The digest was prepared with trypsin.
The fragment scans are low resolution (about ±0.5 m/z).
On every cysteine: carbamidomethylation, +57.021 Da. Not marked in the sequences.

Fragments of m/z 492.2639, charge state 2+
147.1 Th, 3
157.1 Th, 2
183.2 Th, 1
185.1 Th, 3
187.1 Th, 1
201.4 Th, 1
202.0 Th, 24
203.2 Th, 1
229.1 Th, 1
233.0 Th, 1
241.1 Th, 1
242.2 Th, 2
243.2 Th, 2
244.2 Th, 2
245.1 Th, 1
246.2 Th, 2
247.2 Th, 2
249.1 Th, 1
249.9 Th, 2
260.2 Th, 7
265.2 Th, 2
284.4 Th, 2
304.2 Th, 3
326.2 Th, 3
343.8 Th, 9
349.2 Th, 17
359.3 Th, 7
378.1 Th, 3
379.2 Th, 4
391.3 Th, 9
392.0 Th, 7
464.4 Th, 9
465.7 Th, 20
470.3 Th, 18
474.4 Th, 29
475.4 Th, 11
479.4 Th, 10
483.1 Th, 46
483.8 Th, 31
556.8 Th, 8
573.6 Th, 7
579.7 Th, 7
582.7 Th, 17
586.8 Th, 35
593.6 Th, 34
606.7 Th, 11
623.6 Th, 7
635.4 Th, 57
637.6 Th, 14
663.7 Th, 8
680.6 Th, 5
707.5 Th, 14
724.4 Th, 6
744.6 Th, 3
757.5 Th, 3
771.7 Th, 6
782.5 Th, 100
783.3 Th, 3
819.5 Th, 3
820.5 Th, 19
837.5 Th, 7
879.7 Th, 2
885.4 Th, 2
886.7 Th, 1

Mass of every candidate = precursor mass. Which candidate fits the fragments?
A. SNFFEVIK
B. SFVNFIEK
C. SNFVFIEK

A
The number of matched b and y ions is 11 for A, 2 for B and 7 for C.

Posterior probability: 0.99
Explained peaks: 147.1 y1, 185.1 b2-NH3, 202.0 b2, 243.2 y2-NH3, 260.2 y2, 349.2 b3, 359.3 y3, 392.0 y6++, 470.3 y4-H2O, 483.1 precursor-H2O++, 635.4 y5, 724.4 b6, 782.5 y6, 819.5 b7-H2O, 820.5 b7-NH3, 837.5 b7